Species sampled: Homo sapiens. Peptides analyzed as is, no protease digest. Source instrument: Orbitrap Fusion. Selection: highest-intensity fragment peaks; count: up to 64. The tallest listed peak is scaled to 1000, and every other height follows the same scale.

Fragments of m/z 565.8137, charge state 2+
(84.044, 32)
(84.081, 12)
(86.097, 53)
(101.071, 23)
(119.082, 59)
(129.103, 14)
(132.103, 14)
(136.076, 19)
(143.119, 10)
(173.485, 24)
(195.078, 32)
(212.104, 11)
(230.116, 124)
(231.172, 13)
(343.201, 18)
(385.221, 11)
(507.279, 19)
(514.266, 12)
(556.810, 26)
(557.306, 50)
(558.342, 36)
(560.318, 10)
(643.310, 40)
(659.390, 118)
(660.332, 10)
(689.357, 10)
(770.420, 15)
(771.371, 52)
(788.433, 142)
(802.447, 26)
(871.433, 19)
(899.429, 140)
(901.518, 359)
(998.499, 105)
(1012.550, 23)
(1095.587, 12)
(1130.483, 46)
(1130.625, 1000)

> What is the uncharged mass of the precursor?
With 1.00728 as the proton mass, (m/z − 1.00728) × 2 = 1129.613 Da.

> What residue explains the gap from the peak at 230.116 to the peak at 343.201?
The gap is 113.085, which matches leucine or isoleucine (L/I), residue mass 113.084.

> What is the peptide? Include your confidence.
  TQLETGLRNV (confidence 99%)

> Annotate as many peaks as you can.
84.04 is imm. E-18, 86.10 is imm. L/I, 101.07 is imm. Q, 212.10 is b(2)-18, 230.12 is b(2), 343.20 is b(3), 507.28 is b(9)^2, 556.81 is precursor-18^2, 557.31 is precursor-17^2, 558.34 is y(5), 659.39 is y(6), 770.42 is y(7)-18, 788.43 is y(7), 901.52 is y(8), 1012.55 is y(9)-17, 1130.63 is precursor
Looks chimeric with: RLDEEQQVL (2+, m/z 565.30): 132.10 is y(1), 231.17 is y(2), 385.22 is b(3), 514.27 is b(4), 643.31 is b(5), 771.37 is b(6), 899.43 is b(7), 998.50 is b(8)